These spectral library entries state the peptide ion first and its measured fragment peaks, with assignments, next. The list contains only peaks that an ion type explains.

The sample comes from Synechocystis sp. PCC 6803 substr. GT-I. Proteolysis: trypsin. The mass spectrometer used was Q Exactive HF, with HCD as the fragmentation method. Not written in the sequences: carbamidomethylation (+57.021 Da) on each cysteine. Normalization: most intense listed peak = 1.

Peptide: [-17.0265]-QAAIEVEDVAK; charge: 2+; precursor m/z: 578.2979
```text
84.045, 0.030 <a1>
84.081, 0.023 <imm K-NH3>
86.097, 1.000 <imm L/I>
101.072, 0.023 <imm Q>
102.055, 0.032 <imm E>
129.102, 0.042 <y1-H2O>
130.087, 0.036 <y1-NH3>
147.113, 0.075 <y1>
157.134, 0.137 <int(AI-CO)>
171.113, 0.023 <int(VA)>
185.128, 0.048 <int(AI)>
201.123, 0.019 <y2-NH3>
215.139, 0.033 <int(IE-CO)>
218.150, 0.081 <y2>
226.119, 0.034 <a3>
229.118, 0.016 <int(EV)>
243.134, 0.092 <int(IE)>
254.113, 0.032 <b3>
317.219, 0.054 <y3>
339.203, 0.233 <a4>
344.145, 0.041 <int(VED)>
367.198, 0.101 <b4>
432.245, 0.061 <y4>
473.189, 0.046 <int(EVED)>
496.241, 0.030 <b5>
544.266, 0.016 <y5-NH3>
561.288, 0.130 <y5>
660.356, 0.264 <y6>
771.389, 0.090 <y7-H2O>
789.399, 0.420 <y7>
902.485, 0.023 <y8>
```
Confidence: confident

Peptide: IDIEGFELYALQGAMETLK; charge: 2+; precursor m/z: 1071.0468
```text
201.124, 0.119 <a2>
229.118, 0.276 <b2>
243.134, 0.168 <int(IE)>
334.140, 0.149 <int(EGF)>
342.203, 0.191 <b3>
358.161, 0.148 <int(DIE)>
361.245, 0.199 <y3>
415.181, 0.188 <int(DIEG)>
447.224, 0.142 <int(IEGF)>
463.184, 0.101 <int(EGFE)>
471.246, 0.112 <b4>
490.287, 0.194 <y4>
621.328, 0.233 <y5>
675.339, 0.105 <b6>
692.367, 0.129 <y6>
749.386, 0.715 <y7>
786.369, 0.099 <b7-H2O>
804.380, 0.338 <b7>
860.425, 0.221 <y8-NH3>
877.444, 0.399 <y8>
917.462, 0.114 <b8>
990.531, 0.612 <y9>
1061.564, 0.933 <y10>
1224.630, 1.000 <y11>
1337.716, 0.532 <y12>
1466.757, 0.534 <y13>
1613.824, 0.167 <y14>
1670.848, 0.469 <y15>
```
Confidence: confident

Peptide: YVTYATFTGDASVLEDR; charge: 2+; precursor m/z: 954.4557
```text
136.076, 0.450 <imm Y>
175.119, 0.458 <y1>
235.144, 0.564 <a2>
237.123, 0.155 <int(TY-CO)>
263.139, 0.155 <b2>
265.118, 0.333 <int(TY)>
290.146, 0.104 <y2>
336.155, 0.280 <int(TYA)>
346.177, 0.389 <b3-H2O>
364.186, 0.386 <b3>
419.190, 0.136 <y3>
435.224, 0.094 <int(VTYA)>
509.238, 0.095 <b4-H2O>
718.374, 0.156 <y6>
789.412, 0.393 <y7>
961.459, 0.620 <y9>
1062.506, 0.868 <y10>
1209.579, 0.774 <y11>
1310.622, 1.000 <y12>
1381.659, 0.755 <y13>
1544.721, 0.113 <y14>
1545.718, 0.125 <y14 isotope>
1645.761, 0.106 <y15>
```
Confidence: confident

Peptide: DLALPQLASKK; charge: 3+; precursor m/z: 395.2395
```text
84.045, 0.046 <imm Q-NH3>
84.081, 0.044 <imm K-NH3>
86.097, 0.358 <imm L/I>
88.040, 0.030 <a1>
101.071, 0.021 <imm Q>
129.102, 0.104 <y1-H2O>
130.086, 0.039 <y1-NH3>
147.113, 0.068 <y1>
157.134, 0.307 <int(LA-CO)>
185.129, 0.099 <int(LA)>
198.124, 0.036 <int(PQ-CO)>
201.124, 1.000 <a2>
211.144, 0.012 <int(LP)>
216.135, 0.043 <int(SK)>
226.119, 0.136 <int(PQ)>
229.118, 0.181 <b2>
275.208, 0.016 <y2>
300.155, 0.084 <b3>
339.203, 0.049 <int(LPQ)>
362.240, 0.043 <y3>
377.235, 0.048 <y7-H2O^2+>
377.728, 0.028 <y7-NH3^2+>
386.240, 0.750 <y7^2+>
410.240, 0.034 <int(ALPQ)>
413.239, 0.026 <b4>
433.277, 0.100 <y4>
442.782, 0.064 <y8^2+>
478.301, 0.039 <y9^2+>
497.271, 0.019 <int(PQLAS)>
546.361, 0.147 <y5>
625.365, 0.040 <int(PQLASK)>
656.408, 0.013 <y6-H2O>
657.391, 0.030 <y6-NH3>
674.420, 0.065 <y6>
753.459, 0.012 <y7-H2O>
771.473, 0.297 <y7>
```
Confidence: confident

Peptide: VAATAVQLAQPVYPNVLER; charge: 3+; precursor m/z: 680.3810
```text
143.118, 0.090 <a2>
169.134, 0.224 <int(PV-CO)>
171.113, 0.169 <b2>
175.119, 0.063 <y1>
185.128, 0.027 <int(LA)>
197.129, 0.187 <int(PV)>
200.103, 0.080 <int(AQ)>
212.103, 0.024 <int(PN)>
226.119, 0.042 <int(QP)>
228.134, 0.048 <int(VQ)>
242.150, 0.076 <b3>
297.155, 0.029 <int(AQP)>
299.171, 0.043 <int(AVQ)>
311.171, 0.022 <int(PNV)>
313.187, 0.061 <int(QLA)>
315.166, 0.046 <int(AATA)>
325.187, 0.060 <b4-H2O>
341.218, 0.029 <int(VQL)>
343.198, 0.067 <b4>
360.191, 0.054 <int(PVY)>
364.208, 0.127 <y6^2+>
386.240, 0.034 <a5>
396.224, 0.058 <b5-H2O>
412.255, 0.051 <int(AVQL)>
414.234, 0.148 <b5>
417.245, 0.040 <y3>
424.255, 0.024 <int(PNVL)>
441.246, 0.048 <int(QLAQ)>
445.740, 0.081 <y7^2+>
495.293, 0.058 <b6-H2O>
513.303, 0.118 <b6>
516.314, 0.026 <y4>
543.801, 0.123 <y9^2+>
598.825, 0.071 <y10-H2O^2+>
623.351, 0.048 <b7-H2O>
630.357, 0.067 <y5>
641.362, 0.176 <b7>
710.377, 0.024 <y6-NH3>
727.409, 0.726 <y6>
736.434, 0.047 <b8-H2O>
754.445, 0.121 <b8>
807.470, 0.035 <b9-H2O>
825.483, 0.072 <b9>
873.445, 0.022 <y7-NH3>
890.473, 0.562 <y7>
935.534, 0.022 <b10-H2O>
953.542, 0.085 <b10>
989.541, 0.105 <y8>
1086.594, 1.000 <y9>
1197.628, 0.050 <y10-NH3>
1214.652, 0.101 <y10>
1285.691, 0.061 <y11>
```
Confidence: confident